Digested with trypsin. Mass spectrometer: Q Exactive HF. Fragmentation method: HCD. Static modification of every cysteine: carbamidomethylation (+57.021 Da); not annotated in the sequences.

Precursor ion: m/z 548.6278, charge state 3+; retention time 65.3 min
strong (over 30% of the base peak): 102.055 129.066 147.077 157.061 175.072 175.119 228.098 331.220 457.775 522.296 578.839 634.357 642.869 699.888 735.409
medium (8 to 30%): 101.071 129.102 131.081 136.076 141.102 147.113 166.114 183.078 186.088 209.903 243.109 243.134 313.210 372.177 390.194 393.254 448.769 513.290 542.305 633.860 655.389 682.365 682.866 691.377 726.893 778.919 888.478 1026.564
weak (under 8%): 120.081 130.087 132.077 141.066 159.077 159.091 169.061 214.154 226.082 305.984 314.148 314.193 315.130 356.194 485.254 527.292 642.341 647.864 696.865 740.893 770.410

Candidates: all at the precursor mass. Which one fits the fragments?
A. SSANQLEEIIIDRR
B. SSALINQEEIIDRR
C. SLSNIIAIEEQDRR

Answer: A

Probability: 0.99
Assigned peaks:
y1 175.119
y2 331.220
y2++ 166.114
y6++ 393.254
y7++ 457.775
y8++ 522.296
y9++ 578.839
y10++ 642.869
y11++ 699.888
y12++ 735.409
y13++ 778.919
b2 175.072
y2-H2O 313.210
y2-NH3 314.193
y4-NH3 542.305
y5-NH3 655.389
y7-H2O++ 448.769
y8-NH3 1026.564
y8-H2O++ 513.290
y10-H2O++ 633.860
y10-NH3++ 634.357
y11-NH3++ 691.377
y12-NH3++ 726.893
y13-NH3++ 770.410
b2-H2O 157.061
b3-H2O 228.098
a2 147.077
SA-CO internal 131.081
SA-H2O internal 141.066
SA internal 159.077
AN internal 186.088
NQ internal 243.109
LE internal 243.134
ANQ internal 314.148
NQL internal 356.194
LEE internal 372.177
imm(Q) 101.071
imm(E) 102.055